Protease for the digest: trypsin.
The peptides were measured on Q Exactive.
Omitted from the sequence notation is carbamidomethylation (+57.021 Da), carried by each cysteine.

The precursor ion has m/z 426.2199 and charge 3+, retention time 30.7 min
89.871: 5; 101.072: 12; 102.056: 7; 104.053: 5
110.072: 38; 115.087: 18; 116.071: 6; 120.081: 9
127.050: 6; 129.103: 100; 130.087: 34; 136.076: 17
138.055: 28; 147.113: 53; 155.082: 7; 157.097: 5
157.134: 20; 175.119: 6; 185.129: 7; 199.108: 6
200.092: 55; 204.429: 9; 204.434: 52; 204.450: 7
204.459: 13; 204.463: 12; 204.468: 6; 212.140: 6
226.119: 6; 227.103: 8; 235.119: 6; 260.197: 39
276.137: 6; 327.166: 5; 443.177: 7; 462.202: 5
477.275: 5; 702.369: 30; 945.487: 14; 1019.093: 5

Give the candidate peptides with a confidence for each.
IAM[+15.9949]KDPETDLK
Confidence in the match: firm, 99%
Also possible: -

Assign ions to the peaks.
147.113: y1
260.197: y2
702.369: y6
945.487: y8
185.129: b2
129.103: y1-H2O
130.087: y1-NH3
157.134: a2
443.177: DPET internal
462.202: AM[+15.9949]KD internal
102.056: imm E
104.053: imm M

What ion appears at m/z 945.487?
You are looking at y8 at m/z 945.487, which corresponds to the last 8 residues (KDPETDLK), charge 1+.

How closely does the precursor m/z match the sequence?
Error -0.1 ppm vs. calculated m/z 426.2200.

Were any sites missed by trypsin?
1 missed: after K4.